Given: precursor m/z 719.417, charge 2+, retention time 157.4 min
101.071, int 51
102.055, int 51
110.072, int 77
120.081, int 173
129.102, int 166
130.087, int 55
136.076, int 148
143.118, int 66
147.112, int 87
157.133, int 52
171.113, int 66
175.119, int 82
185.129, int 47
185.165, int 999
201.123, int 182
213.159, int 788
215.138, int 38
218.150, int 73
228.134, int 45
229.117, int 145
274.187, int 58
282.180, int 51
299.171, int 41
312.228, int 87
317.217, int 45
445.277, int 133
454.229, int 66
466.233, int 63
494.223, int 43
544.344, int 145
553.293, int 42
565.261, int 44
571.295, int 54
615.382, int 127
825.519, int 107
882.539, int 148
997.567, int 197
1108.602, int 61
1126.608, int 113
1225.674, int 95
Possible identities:
1. VIVEN[Deamidated]GPLAVQVAK, secure, 99%
Modified residues: deamidation on N5
Explained intensity: 83%
Cleavages seen: 11 of 13
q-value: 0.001
Organism: Bordetella bronchiseptica
Residues the ladder does not order: V1-I2, P7-L8
Peak labels: [(101.071, "immonium Q"), (102.055, "immonium E"), (129.102, "y1-H2O"), (130.087, "y1-NH3"), (143.118, "int. AV-CO"), (147.112, "y1"), (157.133, "int. LA-CO"), (171.113, "int. AV"), (185.129, "int. LA"), (185.165, "a2"), (201.123, "y2-NH3"), (213.159, "b2"), (218.150, "y2"), (228.134, "int. VQ"), (229.117, "int. VE"), (282.180, "int. PLA"), (299.171, "int. AVQ"), (312.228, "b3"), (317.217, "y3"), (445.277, "y4"), (544.344, "y5"), (615.382, "y6"), (825.519, "y8"), (882.539, "y9"), (997.567, "y10"), (1108.602, "y11-H2O"), (1126.608, "y11"), (1225.674, "y12")]

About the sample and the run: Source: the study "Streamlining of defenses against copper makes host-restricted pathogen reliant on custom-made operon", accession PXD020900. The sample was prepared from Bordetella bronchiseptica. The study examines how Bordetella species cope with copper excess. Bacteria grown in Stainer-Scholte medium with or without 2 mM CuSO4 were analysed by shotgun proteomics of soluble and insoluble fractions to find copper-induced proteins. Sample details: material: cells; medium: Stainer-Scholte medium. Enzyme: trypsin. What were the spectra measured on? Q Exactive.